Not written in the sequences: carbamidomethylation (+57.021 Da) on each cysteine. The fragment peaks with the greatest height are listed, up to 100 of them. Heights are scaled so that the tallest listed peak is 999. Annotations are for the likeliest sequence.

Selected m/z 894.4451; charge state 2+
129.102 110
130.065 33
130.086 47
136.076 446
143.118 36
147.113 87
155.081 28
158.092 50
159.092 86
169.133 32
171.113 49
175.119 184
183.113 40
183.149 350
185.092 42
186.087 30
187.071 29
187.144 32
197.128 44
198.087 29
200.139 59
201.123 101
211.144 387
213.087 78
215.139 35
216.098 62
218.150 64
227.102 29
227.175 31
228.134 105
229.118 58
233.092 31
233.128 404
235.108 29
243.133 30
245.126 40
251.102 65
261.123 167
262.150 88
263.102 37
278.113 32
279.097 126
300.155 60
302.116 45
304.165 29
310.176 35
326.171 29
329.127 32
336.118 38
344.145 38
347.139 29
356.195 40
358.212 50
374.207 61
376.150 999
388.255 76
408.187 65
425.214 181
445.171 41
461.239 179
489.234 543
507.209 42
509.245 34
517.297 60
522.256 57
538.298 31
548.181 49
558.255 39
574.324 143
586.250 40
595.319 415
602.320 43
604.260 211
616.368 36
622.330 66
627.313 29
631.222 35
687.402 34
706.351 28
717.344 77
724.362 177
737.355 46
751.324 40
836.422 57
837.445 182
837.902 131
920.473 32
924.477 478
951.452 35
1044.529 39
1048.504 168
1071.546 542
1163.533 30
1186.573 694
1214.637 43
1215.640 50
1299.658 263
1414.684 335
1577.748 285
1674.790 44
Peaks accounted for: y(1) = 175.119, y(2) = 262.150, y(3) = 425.214, y(4) = 538.298, y(5) = 595.319, y(6) = 724.362, y(7) = 837.445, y(8) = 924.477, y(9) = 1071.546, y(10) = 1186.573, y(11) = 1299.658, y(12) = 1414.684, y(13) = 1577.748, y(14) = 1674.790, y(14) 2+ = 837.902, b(2) = 211.144, b(3) = 374.207, b(4) = 489.234, b(5) = 602.320, b(6) = 717.344, b(8) = 951.452, y(1)-NH3 = 158.092, y(2)-NH3 = 245.126, y(3)-NH3 = 408.187, y(6)-H2O = 706.351, b(3)-H2O = 356.195, a(2) = 183.149, a(4) = 461.239, a(5) = 574.324, int(GI-CO) = 143.118, int(GI) = 171.113, int(SL-H2O) = 183.113, int(EG) = 187.071, int(SL) = 201.123, int(LE-CO) = 215.139, int(DI) = 229.118, int(YS-H2O) = 233.092, int(PY-CO) = 233.128, int(FS) = 235.108, int(LE) = 243.133, int(YS) = 251.102, int(PY) = 261.123, int(DF) = 263.102, int(YD) = 279.097, int(LEG) = 300.155, int(DID) = 344.145, int(PYD) = 376.150, int(YDID) = 507.209, int(PYDID) = 604.260, int(PYDIDF) = 751.324, imm. Y = 136.076
Candidate peptides:
1. LPYDIDFSLEGIYSR | 0.99
Modifications: none
Matched intensity: 79%
Precursor neutral mass: 1786.876 Da

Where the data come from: Proteolysis: trypsin. The instrument in this experiment was Q Exactive; ions were fragmented by HCD.